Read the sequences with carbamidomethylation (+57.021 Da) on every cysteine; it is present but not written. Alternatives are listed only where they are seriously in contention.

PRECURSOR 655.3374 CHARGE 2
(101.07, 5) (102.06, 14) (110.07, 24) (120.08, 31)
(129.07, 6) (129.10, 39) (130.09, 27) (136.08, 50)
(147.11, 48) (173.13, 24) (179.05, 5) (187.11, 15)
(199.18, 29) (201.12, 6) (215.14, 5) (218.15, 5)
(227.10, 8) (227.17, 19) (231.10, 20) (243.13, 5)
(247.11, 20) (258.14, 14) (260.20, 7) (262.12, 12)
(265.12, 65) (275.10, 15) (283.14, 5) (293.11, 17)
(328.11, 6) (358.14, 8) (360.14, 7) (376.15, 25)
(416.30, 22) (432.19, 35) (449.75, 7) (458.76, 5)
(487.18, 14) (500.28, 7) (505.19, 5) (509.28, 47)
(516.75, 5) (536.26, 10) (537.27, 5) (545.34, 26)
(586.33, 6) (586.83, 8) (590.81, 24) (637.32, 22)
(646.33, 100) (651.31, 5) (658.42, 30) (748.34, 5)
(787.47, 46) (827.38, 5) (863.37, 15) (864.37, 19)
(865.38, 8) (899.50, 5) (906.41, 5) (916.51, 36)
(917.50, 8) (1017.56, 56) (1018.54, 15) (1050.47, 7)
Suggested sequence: EYTEEIERLK
Match confidence: high
Theoretical neutral mass: 1308.6561 Da; Backbone bonds with an ion: 9 of 9; Protein: Kinesin-like protein KIF11 (KIF11, P52732); Position in protein: 377-386; Observed mass: 1308.660 Da; Stretches of unproven order: none
Peak identities:
646.33,parent-H2O++
265.12,a2
1017.56,y8
136.08,imm(Y)
147.11,y1
509.28,y8++
787.47,y6
129.10,y1-H2O
916.51,y7
658.42,y5
130.09,y1-NH3
545.34,y4
376.15,b3-H2O
590.81,y9++
416.30,y3
231.10,TE internal
293.11,b2
275.10,b2-H2O
102.06,a1
500.28,y8-H2O++
1050.47,b8
260.20,y2
449.75,y7-H2O++
458.76,y7++
215.14,EI-CO internal
505.19,b4-H2O
899.50,y7-NH3
243.13,EI internal

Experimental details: The sample originates from Homo sapiens. Experimental condition: material: colorectal tissue, microdissected cells (FFPE); clinical group: cancer. The protein sample was treated with trypsin for digestion. MS2 fragmentation method: HCD.